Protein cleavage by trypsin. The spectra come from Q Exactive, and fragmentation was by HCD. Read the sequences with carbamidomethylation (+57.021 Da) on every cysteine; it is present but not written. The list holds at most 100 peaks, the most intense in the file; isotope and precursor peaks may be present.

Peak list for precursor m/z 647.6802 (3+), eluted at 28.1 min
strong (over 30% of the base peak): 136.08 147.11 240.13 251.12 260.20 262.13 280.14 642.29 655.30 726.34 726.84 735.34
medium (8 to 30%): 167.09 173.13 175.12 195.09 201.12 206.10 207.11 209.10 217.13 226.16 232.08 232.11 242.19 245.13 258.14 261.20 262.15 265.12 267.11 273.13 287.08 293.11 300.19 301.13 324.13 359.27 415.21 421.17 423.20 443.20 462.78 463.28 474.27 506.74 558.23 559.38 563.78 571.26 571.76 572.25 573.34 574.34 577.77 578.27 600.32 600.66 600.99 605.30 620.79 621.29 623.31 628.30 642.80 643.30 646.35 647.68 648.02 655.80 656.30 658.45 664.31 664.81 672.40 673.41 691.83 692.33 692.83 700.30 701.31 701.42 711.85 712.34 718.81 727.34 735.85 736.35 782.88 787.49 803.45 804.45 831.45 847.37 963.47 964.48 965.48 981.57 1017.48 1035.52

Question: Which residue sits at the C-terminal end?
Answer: Lysine, written K.

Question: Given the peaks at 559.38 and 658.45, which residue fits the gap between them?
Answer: Between the peaks lies a gap of 99.07, matching valine (V), for which the residue mass is 99.07.

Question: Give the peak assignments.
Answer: 136.08 is imm(Y), 147.11 is y1, 167.09 is int(GH-CO), 173.13 is int(SI-CO), 195.09 is int(GH), 201.12 is int(SI), 209.10 is int(AH), 242.19 is y2-H2O, 260.20 is y2, 261.20 is y2+i, 262.13 is b3-H2O, 265.12 is int(YE-CO), 267.11 is int(HE), 273.13 is int(HY-CO), 280.14 is b3, 293.11 is int(YE), 300.19 is int(VSI), 301.13 is int(HY), 324.13 is int(GHE), 359.27 is y3, 415.21 is a4, 421.17 is int(YEQ), 423.20 is int(GHEV), 443.20 is b4, 462.78 is y8(2+), 463.28 is y8(2+)+i, 558.23 is int(HYEQ), 559.38 is y5, 572.25 is b5, 577.77 is b10(2+), 578.27 is b10(2+)+i, 600.32 is y15(3+), 600.66 is y15(3+)+i, 600.99 is y15(3+)+2i, 642.29 is b11(2+), 642.80 is b11(2+)+i, 643.30 is b11(2+)+2i, 647.68 is precursor(3+), 648.02 is precursor(3+)+i, 658.45 is y6, 691.83 is b12(2+), 692.33 is b12(2+)+i, 692.83 is b12(2+)+2i, 700.30 is b6, 701.31 is b6+i, 726.34 is b13-H2O(2+), 726.84 is b13-H2O(2+)+i, 727.34 is b13-H2O(2+)+2i, 735.34 is b13(2+), 735.85 is b13(2+)+i, 736.35 is b13(2+)+2i, 782.88 is b14-H2O(2+), 787.49 is y7, 831.45 is y14(2+), 847.37 is b7, 981.57 is y9, 1017.48 is b9

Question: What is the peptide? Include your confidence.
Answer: AAHYEQFIGHEVSIVLK
Confidence in the match: 99%
Not ruled out: none in contention